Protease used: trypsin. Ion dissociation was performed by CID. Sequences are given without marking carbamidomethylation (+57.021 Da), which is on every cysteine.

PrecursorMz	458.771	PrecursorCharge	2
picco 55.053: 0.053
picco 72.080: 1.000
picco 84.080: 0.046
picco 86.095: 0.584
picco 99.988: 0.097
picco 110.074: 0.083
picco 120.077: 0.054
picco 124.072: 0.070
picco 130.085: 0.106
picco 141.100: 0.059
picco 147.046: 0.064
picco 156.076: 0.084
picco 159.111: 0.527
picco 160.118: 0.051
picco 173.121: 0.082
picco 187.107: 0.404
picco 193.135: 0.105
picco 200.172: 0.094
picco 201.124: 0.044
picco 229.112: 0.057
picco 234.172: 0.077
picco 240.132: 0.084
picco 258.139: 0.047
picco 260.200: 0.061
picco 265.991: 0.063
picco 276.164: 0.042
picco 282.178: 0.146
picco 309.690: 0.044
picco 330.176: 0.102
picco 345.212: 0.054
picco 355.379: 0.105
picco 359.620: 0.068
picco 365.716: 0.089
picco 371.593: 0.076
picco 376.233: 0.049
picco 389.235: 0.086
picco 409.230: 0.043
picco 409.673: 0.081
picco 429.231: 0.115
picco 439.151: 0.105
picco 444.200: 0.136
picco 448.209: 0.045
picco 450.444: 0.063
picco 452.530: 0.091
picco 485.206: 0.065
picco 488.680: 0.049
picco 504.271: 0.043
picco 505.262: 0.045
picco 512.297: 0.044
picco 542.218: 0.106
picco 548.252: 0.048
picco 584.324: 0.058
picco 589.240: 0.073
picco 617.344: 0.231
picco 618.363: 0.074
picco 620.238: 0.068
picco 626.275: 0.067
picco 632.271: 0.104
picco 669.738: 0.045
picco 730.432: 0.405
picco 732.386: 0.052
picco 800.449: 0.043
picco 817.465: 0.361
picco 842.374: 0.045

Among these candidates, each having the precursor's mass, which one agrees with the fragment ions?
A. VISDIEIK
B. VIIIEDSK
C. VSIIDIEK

C (VSIIDIEK). The number of matched b and y ions is 5 for A, 2 for B and 8 for C.

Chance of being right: 0.98
Labelled peaks: 72.080 V immonium, 84.080 K-NH3 immonium, 86.095 L/I immonium, 130.085 y1-NH3, 159.111 a2, 187.107 b2, 201.124 int. SI, 258.139 y2-H2O, 282.178 b3-H2O, 365.716 y6++, 389.235 y3, 409.230 y7++, 429.231 int. SIID, 504.271 y4, 617.344 y5, 730.432 y6, 800.449 y7-NH3, 817.465 y7